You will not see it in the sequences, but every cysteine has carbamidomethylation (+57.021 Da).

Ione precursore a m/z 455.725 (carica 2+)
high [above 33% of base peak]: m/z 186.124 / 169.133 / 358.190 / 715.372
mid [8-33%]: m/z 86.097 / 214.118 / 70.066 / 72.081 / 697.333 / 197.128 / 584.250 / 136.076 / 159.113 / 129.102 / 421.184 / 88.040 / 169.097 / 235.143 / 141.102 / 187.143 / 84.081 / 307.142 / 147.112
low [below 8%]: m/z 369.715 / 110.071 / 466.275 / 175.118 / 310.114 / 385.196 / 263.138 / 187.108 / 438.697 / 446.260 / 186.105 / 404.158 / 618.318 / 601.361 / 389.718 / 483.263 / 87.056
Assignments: 147.112 y1, 307.142 y2, 421.184 y3, 584.250 y4, 697.333 y5, 214.118 b2, 129.102 y1-H2O, 404.158 y3-NH3, 87.056 a1, 186.124 a2, 72.081 imm(V), 84.081 imm(K-NH3), 86.097 imm(L/I), 136.076 imm(Y)
Putative peptide: NVIYNCK
Estimated probability: 0.99
Other contenders: none in contention
Elemental formula: C39H63N11O12S | Theoretical neutral mass: 909.4378 Da | Matched intensity: 48% | Backbone bonds with an ion: 5 of 6 | From protein: Uncharacterized protein (PSYICH_LOCUS6820, A0A9P0GC37) | Position in protein: 49-55 | Organism: Psylliodes chrysocephalus | Residues the ladder does not order: N1-V2

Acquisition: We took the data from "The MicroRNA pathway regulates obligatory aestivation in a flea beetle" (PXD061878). Biological source: Psylliodes chrysocephalus. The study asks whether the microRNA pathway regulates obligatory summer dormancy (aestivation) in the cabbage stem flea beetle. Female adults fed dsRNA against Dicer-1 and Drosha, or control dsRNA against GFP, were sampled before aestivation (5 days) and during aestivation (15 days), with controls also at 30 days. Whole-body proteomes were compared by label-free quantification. Sample details: material: whole body, adult females (pool of 4). Peptides were produced with trypsin as the protease. Spectra were recorded on Q Exactive using HCD fragmentation.